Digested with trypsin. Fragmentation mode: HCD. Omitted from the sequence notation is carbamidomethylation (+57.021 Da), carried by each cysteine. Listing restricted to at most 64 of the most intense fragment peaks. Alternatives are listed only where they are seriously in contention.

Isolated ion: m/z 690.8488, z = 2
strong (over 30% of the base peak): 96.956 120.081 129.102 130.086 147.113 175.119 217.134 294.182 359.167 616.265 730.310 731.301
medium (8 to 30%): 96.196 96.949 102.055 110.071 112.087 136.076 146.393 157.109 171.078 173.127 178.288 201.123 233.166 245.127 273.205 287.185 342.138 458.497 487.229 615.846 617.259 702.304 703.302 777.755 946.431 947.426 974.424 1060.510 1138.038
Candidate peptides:
#1 RSDQENPFIFK (0.99)
PTMs: none
Chemical formula: C62H93N17O19
Bonds covered: 7 of 10
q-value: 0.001
What each peak is: immonium E = 102.055; immonium R-NH3 = 112.087; immonium F = 120.081; y1-H2O = 129.102; y1-NH3 = 130.086; y1 = 147.113; internal PF-CO = 217.134; internal PF = 245.127; y2 = 294.182; b3-NH3 = 342.138; b3 = 359.167; b4 = 487.229; b5 = 616.265; b6 = 730.310; a8 = 946.431; b8 = 974.424